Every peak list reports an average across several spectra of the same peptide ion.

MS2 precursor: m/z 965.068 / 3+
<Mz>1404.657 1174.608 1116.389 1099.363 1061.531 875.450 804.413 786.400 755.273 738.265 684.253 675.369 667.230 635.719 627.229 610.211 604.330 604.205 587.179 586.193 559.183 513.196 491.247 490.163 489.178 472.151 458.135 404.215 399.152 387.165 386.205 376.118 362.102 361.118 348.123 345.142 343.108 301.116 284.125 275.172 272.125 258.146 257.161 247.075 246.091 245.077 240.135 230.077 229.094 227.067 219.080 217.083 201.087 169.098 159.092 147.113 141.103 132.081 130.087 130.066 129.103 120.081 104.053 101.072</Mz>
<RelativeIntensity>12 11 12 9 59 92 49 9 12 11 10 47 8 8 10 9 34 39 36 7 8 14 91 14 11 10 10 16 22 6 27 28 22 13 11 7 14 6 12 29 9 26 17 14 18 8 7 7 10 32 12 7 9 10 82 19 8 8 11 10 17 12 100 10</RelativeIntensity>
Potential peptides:
1. (+42.01)-SDMNNPADDNNGAMDDLWAEALSEQK (99%)
PTMs: acetylation on the N-terminus; Elemental formula: C117H177N33O49S2; Source protein: Flagellar motor switch protein FliN (fliN, P15070); Location: 2-27; Order not shown by the fragments: S1-D2, P6-N10, N11-M14
Annotated peaks: 147.113 [y(1)]; 275.172 [y(2)]; 404.215 [y(3)]; 491.247 [y(4)]; 604.330 [y(5)]; 675.369 [y(6)]; 804.413 [y(7)]; 875.450 [y(8)]; 1061.531 [y(9)]; 1174.608 [y(10)]; 1404.657 [y(12)]; 245.077 [b(2)]; 376.118 [b(3)]; 490.163 [b(4)]; 604.205 [b(5)]; 1116.389 [b(10)]; 129.103 [y(1)-H2O]; 130.087 [y(1)-NH3]; 257.161 [y(2)-H2O]; 258.146 [y(2)-NH3]; 386.205 [y(3)-H2O]; 786.400 [y(7)-H2O]; 227.067 [b(2)-H2O]; 472.151 [b(4)-H2O]; 586.193 [b(5)-H2O]; 587.179 [b(5)-NH3]; 755.273 [b(7)-NH3]; 1099.363 [b(10)-NH3]; 217.083 [a(2)]; 348.123 [a(3)]; 141.103 [int(PA-CO)]; 169.098 [int(PA)]; 201.087 [int(AE)]; 219.080 [int(DM-CO)]; 229.094 [int(NN)]; 230.077 [int(DN)]; 246.091 [int(MN)]; 247.075 [int(DM)]; 272.125 [int(AEA)]; 284.125 [int(PAD)]; 345.142 [int(SEQ)]; 361.118 [int(DMN)]; 362.102 [int(MDD)]; 387.165 [int(WAE)]; 399.152 [int(PADD)]; 513.196 [int(PADDN)]; 627.229 [int(PADDNN)]; 101.072 [Imm-Q]; 104.053 [Imm-M]; 159.092 [Imm-W]

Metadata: The sample was obtained from Escherichia coli. Fragmentation was carried out by HCD.